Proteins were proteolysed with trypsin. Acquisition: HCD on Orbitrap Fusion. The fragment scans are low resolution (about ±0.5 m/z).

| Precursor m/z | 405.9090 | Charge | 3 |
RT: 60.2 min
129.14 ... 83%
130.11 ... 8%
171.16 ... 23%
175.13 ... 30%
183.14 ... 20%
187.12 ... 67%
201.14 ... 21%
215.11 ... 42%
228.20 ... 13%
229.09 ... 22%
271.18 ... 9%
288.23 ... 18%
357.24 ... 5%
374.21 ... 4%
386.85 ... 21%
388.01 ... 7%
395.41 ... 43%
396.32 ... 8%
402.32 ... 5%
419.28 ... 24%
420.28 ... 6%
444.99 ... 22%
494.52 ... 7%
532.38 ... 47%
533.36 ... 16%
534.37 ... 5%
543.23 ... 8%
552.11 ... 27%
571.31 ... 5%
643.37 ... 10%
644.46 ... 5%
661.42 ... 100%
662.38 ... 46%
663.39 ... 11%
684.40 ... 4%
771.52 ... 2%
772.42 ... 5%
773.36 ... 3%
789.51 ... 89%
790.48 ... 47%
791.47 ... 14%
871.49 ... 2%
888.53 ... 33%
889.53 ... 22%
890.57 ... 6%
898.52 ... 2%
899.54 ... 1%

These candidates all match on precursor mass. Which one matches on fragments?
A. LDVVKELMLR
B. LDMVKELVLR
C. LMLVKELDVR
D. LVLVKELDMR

Answer A: LDVVKELMLR.

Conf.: 99%
Labelled peaks:
| m/z | ion |
|---|---|
| 175.13 | y1 |
| 201.14 | a2 |
| 229.09 | b2 |
| 271.18 | y2-NH3 |
| 288.23 | y2 |
| 395.41 | y6^2 |
| 402.32 | y3-NH3 |
| 419.28 | y3 |
| 420.28 | y3 13C |
| 444.99 | y7^2 |
| 494.52 | y8^2 |
| 532.38 | y4 |
| 533.36 | y4 13C |
| 552.11 | y9^2 |
| 643.37 | y5-H2O |
| 644.46 | y5-H2O 13C |
| 661.42 | y5 |
| 662.38 | y5 13C |
| 684.40 | b6 |
| 771.52 | y6-H2O |
| 772.42 | y6-NH3 |
| 789.51 | y6 |
| 790.48 | y6 13C |
| 871.49 | y7-NH3 |
| 888.53 | y7 |
| 889.53 | y7 13C |